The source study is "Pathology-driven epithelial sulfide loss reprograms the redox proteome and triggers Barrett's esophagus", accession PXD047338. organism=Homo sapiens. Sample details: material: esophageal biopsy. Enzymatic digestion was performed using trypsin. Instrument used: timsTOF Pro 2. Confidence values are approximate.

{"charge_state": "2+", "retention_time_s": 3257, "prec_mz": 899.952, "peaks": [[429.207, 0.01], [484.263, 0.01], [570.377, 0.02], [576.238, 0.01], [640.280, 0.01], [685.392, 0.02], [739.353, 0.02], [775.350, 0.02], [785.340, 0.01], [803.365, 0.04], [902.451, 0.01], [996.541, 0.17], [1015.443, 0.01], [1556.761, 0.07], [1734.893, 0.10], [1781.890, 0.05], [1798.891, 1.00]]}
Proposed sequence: IEGEM(ox)QVPDVDIRGPK
Confidence: 90%
Chemical formula: C76H127N21O27S
Backbone bonds with an ion: 6 of 15
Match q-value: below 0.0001
Organism: Homo sapiens
Measured neutral mass: 1797.889 Da
Order taken from the database: I1-E2, G3-M5, Q6-V7, P8-D9, I12-K16
Fragment assignments:
996.541 → y9
1556.761 → y14
803.365 → b7
570.377 → y5
685.392 → y6
576.238 → b5
1015.443 → b9
785.340 → b7-H2O